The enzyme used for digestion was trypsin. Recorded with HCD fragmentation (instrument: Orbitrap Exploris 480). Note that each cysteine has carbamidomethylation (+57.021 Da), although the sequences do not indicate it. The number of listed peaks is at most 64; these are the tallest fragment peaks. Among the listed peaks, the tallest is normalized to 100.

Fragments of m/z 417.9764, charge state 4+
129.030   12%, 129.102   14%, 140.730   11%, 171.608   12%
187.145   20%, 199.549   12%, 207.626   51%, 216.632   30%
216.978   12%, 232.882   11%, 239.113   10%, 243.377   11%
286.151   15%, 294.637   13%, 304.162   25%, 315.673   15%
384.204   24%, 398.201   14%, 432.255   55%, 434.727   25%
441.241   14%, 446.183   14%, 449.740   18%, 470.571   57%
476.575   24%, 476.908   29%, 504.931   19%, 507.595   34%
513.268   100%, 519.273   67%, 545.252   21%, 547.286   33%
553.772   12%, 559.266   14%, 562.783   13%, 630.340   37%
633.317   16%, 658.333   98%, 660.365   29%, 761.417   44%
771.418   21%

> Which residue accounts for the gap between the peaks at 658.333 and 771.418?
Difference 113.085, in line with leucine or isoleucine (L/I) (residue mass 113.084).

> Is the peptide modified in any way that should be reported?
None.

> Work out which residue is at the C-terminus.
Residue: lysine (K).

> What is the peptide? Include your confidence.
LCREVLHTLDERK
Certainty: almost certain
Other candidates: none found

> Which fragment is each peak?
y1-H2O 129.10, y3-H2O++ 207.63, y3++ 216.63, int. HT 239.11, int. RE 286.15, y3 432.26, int. CRE 446.18, y7++ 449.74, y12+++ 519.27, int. CREV 545.25, y4 547.29, b4 559.27, a5 630.34, b5 658.33, y5 660.37, y6 761.42, b6 771.42

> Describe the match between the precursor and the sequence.
By calculation the m/z is 417.9767, which means an error of -0.7 ppm.

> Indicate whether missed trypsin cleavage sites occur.
Cleavage did not occur after R3 and R12; the total is 2.